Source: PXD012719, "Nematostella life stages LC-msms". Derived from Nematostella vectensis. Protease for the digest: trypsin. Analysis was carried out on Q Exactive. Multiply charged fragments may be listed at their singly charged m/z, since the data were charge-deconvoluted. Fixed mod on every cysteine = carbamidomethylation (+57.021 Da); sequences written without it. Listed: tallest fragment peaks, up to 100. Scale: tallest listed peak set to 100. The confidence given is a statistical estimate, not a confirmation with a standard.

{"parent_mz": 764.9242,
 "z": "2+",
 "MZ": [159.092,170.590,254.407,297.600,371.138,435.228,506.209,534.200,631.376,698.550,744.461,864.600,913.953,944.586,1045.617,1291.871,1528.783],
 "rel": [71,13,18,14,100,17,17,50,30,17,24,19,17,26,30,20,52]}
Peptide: [Gln->pyro-Glu]-QSVWTSLIAASIAAK - 90%
Mods: cyclisation to pyroglutamate on the N-terminus | Calculated mass: 1527.8297 Da | Precursor error: +2.7 ppm | Backbone bonds with an ion: 4 of 14
Peak assignments: 159.092: imm(W), 631.376: y(7), 1045.617: y(11), 944.586: y(10), 744.461: y(8)